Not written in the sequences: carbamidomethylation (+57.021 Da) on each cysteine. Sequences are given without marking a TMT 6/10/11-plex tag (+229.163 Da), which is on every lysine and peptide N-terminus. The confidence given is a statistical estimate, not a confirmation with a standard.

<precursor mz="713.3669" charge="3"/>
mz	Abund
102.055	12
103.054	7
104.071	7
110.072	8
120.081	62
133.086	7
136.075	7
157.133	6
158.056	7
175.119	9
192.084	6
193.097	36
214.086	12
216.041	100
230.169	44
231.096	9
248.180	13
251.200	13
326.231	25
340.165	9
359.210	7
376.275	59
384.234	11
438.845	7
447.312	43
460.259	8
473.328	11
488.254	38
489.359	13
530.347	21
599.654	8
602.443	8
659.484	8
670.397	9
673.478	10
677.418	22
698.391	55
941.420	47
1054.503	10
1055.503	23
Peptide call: EEPIY[Phospho]IITEFM[Oxidation]AK
Match probability: 0.99
Runners-up: none close
Precursor error: -1.6 ppm | Share of listed intensity explained: 68% | Bonds covered: 7 of 12 | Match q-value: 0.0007 | Protein match: Tyrosine-protein kinase Lyn (Lyn, P25911) | Residues: 312-324 | Order not shown by the fragments: P3-I4, I7-M11
Interpreted peaks: y1 (376.275); y2 (447.312); b1 (359.210); b2 (488.254); b4 (698.391); b5 (941.420); b6 (1054.503); y3-CH4SO (530.347); y4-CH4SO (677.418); a2 (460.259); a4 (670.397); int(TE) (231.096); imm E (102.055); imm F (120.081); imm Y (136.075); imm Y(ph) (216.041); tag ion (230.169)

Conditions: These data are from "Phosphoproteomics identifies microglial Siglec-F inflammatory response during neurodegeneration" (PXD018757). Organism of origin: Mus musculus. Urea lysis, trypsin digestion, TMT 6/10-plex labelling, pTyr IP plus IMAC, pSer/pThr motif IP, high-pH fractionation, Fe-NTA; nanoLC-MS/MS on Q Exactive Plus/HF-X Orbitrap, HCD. Experimental condition: method: TMT labelled, phosphopeptide enrichment, LC-MS/MS; extract: phosphotyrosine enrichment. Digestion protease: trypsin. Peptide fragmentation: HCD.